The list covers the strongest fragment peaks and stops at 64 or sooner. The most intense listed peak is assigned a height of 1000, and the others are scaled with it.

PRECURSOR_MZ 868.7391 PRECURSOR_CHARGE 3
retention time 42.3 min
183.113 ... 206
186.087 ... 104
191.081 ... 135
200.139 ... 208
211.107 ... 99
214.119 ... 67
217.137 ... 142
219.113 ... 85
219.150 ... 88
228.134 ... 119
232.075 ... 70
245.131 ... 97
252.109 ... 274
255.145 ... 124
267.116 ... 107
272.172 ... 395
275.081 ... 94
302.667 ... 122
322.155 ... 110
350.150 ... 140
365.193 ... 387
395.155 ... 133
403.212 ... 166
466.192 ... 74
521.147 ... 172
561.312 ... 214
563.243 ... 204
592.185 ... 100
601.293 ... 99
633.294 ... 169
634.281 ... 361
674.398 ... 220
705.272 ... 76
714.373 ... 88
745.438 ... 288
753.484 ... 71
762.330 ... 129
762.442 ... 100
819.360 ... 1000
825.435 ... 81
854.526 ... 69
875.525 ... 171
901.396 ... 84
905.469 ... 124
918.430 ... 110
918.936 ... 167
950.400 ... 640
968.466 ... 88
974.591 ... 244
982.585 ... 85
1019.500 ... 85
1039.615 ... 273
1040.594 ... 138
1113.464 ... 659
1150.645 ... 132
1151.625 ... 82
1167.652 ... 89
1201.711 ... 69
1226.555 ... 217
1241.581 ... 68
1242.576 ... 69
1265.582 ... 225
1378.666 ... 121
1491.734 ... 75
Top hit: NHLPVLAC[+57.0215]NMDLLYMGQAC[+57.0215]MPR
Confidence: 0.99
PTMs: carbamidomethylation on C8 and carbamidomethylation on C19; Molecular formula: C110H178N32O31S5; Monoisotopic mass: 2603.1939 Da; Mass error: +0.6 ppm; Explained intensity: 59%; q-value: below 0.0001; Protein match: Cat eye syndrome critical region protein 5 (EmuJ_000771600, A0A068YD55); Protein's organism: Echinococcus multilocularis; Measured neutral mass: 2603.195 Da; Order taken from the database: N1-H2, P4-V5, M10-D11, P21-R22
Marked peaks: 186.087: GQ internal | 232.075: AC[+57.0215] internal | 252.109: b2 | 255.145: y2-NH3 | 272.172: y2 | 275.081: C[+57.0215]N internal | 365.193: b3 | 403.212: y3 | 521.147: C[+57.0215]NMD internal | 561.312: b5 | 563.243: y4 | 633.294: b11 2+ | 634.281: y5 | 674.398: b6 | 745.438: b7 | 762.330: y6 | 819.360: y7 | 905.469: b8 | 950.400: y8 | 1019.500: b9 | 1113.464: y9 | 1226.555: y10 | 1265.582: b11 | 1378.666: b12 | 1491.734: b13

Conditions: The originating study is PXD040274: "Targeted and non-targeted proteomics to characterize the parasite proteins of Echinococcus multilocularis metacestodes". Material from Echinococcus multilocularis was analysed. Sample conditions: material: metacestode vesicle tissue; method: nanoLC C18, Q Exactive, data-dependent label-free. Protease: trypsin. Ions fragmented via HCD.